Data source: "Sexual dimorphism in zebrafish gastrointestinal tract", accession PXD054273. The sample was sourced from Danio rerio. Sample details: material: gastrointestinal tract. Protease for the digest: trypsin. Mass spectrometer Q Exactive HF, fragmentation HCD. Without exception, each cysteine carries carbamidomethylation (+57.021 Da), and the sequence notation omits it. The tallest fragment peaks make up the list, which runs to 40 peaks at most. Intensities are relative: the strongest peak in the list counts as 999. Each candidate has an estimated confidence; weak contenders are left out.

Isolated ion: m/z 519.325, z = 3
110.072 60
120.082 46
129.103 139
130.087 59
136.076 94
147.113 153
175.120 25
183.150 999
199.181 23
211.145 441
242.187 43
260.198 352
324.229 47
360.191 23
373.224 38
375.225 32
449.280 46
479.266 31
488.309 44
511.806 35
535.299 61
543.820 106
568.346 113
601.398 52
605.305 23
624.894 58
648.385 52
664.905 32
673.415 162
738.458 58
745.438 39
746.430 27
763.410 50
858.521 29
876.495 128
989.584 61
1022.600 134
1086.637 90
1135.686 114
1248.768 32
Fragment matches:
110.072	Imm-H
129.103	y_1-H2O
130.087	y_1-NH3
147.113	y_1
183.150	a_2
211.145	b_2
242.187	y_2-H2O
260.198	y_2
324.229	internal-LPL
375.225	y_3
449.280	y_12+++
479.266	internal-HILD
488.309	y_4
511.806	y_9++
568.346	y_10++
601.398	y_5
624.894	y_11++
664.905	y_12-NH3++
673.415	y_12++
738.458	y_6
1022.600	y_9
1135.686	y_10
1248.768	y_11
Likeliest peptide: PLPLLGNLHILDLK, probability 99%
Chemical formula: C74H126N18O18; Calculated mass: 1554.9497 Da; Bonds covered: 10 of 13; Measured neutral mass: 1554.953 Da